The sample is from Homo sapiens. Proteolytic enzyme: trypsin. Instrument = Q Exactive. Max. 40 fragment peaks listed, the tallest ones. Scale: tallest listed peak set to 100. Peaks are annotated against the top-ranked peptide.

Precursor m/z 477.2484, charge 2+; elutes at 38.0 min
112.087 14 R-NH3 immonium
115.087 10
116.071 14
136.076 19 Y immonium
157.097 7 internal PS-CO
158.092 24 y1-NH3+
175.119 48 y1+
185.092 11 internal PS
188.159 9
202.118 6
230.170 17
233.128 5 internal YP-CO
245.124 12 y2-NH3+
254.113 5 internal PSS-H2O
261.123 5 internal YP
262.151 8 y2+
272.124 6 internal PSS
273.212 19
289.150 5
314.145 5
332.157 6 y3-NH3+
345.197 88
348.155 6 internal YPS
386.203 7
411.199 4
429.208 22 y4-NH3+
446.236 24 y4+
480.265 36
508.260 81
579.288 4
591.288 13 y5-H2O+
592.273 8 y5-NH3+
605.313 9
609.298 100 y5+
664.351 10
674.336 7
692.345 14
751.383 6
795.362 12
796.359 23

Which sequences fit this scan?
SRTYPSSR, 0.90

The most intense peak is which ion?
m/z 609.298 corresponds to y5+, i.e. the last 5 residues (YPSSR), charge 1+.